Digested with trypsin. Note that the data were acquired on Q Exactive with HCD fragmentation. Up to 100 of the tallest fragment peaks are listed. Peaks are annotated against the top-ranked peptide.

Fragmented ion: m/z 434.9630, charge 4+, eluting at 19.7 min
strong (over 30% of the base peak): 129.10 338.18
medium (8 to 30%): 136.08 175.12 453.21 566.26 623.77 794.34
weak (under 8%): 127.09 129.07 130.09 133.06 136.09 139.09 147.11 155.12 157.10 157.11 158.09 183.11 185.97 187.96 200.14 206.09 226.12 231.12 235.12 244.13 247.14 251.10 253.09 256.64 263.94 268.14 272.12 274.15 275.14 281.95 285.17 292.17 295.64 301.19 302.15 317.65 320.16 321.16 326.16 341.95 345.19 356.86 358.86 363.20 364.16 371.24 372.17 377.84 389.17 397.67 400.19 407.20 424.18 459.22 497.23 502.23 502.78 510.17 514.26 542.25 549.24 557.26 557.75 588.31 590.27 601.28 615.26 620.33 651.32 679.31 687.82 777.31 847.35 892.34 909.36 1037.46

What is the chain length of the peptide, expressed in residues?
The peptide has 13 residues.

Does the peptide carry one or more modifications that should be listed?
Yes, as follows: carbamidomethylation on C9.

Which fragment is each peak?
y1+ +R 175.12
y2+ +Y 338.18
y3+ +D 453.21
y4+ +H 590.27
y4++ 295.64
y6+ +PC[Carbamidomethyl] 847.35
y6++ 424.18
y7++ +R 502.23
y8++ +Q 566.26
y8+++ 377.84
y9++ +D 623.77
y10++ +K 687.82
b2+ +AK 200.14
b3+ +Y 363.20
y1-H2O+ 157.11
y1-NH3+ 158.09
y2-NH3+ 321.16
y8-H2O++ 557.26
y8-NH3++ 557.75
y9-NH3++ 615.26
y10-NH3++ 679.31
b2-NH3+ 183.11
b3-H2O+ 345.19
b5-H2O+ 588.31
int KD 244.13
int HD 253.09
int QR 285.17
int KY 292.17
int DQR 400.19
int YKD 407.20
int PC[Carbamidomethyl]HD 510.17
int QRPC[Carbamidomethyl] 542.25
immonium Y 136.08

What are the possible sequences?
1. AKYKDQRPC[Carbamidomethyl]HDYR, probability 99%

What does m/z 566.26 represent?
At m/z 566.26 the ion is y8++, which denotes the last 8 residues (QRPCHDYR), charge 2+.